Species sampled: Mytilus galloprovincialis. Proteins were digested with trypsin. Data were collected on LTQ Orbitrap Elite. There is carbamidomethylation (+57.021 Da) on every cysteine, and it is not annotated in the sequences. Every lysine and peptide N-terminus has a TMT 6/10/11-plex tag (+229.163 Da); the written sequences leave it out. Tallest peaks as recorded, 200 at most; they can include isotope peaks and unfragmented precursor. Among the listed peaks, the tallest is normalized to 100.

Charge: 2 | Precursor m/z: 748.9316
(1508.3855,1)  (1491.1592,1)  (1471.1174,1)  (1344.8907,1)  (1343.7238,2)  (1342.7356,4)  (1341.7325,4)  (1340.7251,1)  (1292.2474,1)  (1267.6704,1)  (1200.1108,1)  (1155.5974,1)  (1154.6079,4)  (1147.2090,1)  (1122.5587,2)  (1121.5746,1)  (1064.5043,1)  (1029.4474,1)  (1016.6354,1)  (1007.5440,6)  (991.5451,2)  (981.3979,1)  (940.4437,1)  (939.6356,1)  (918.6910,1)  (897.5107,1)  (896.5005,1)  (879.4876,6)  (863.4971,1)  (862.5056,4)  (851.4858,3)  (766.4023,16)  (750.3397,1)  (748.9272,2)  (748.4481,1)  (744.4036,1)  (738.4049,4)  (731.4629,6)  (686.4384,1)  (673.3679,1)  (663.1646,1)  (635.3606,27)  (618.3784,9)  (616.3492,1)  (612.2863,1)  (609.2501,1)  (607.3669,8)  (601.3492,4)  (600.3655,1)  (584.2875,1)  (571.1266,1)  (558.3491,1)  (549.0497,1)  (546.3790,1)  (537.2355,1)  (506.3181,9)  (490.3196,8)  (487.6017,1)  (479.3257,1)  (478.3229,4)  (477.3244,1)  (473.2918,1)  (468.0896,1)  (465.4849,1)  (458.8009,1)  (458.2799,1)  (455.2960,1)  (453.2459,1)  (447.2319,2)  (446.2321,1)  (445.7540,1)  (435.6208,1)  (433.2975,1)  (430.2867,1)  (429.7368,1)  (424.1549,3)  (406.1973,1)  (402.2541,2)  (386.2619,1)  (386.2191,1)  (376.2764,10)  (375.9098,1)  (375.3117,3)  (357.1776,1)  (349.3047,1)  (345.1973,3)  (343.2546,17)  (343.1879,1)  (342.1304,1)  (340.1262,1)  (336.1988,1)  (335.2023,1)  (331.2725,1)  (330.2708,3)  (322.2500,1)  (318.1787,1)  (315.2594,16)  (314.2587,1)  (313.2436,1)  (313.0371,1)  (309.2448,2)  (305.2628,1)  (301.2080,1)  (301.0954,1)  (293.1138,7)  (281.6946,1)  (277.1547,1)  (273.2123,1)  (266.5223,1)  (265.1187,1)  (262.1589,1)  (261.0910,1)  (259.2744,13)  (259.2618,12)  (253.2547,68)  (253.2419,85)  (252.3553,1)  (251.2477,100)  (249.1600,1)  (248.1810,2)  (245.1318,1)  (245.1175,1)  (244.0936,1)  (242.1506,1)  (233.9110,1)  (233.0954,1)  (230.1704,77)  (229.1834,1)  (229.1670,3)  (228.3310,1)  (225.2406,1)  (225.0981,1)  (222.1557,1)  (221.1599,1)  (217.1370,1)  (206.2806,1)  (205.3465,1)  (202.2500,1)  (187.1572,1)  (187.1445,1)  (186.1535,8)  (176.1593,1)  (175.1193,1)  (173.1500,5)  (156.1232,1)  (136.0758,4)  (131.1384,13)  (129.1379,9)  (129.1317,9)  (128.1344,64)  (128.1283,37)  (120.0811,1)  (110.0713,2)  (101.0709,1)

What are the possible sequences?
1) LYEMLQNK	high

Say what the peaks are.
101.07,imm Q
128.13,reporter
128.13,reporter
129.13,reporter
129.14,reporter
131.14,reporter
136.08,imm Y
230.17,tag ion
315.26,a1+
343.25,b1+
376.28,y1+
424.15,int(YEM)
473.29,y2-NH3+
478.32,a2+
479.33,a2+ 13C
490.32,y2+
506.32,b2+
537.24,int(YEML)
600.37,y3-H2O+
601.35,y3-NH3+
607.37,a3+
618.38,y3+
635.36,b3+
731.46,y4+
738.40,a4+
748.93,precursor++
766.40,b4+
851.49,a5+
862.51,y5+
879.49,b5+
991.55,y6+
1007.54,b6+
1154.61,y7+

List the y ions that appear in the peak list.
y1, y2, y3, y4, y5, y6 and y7.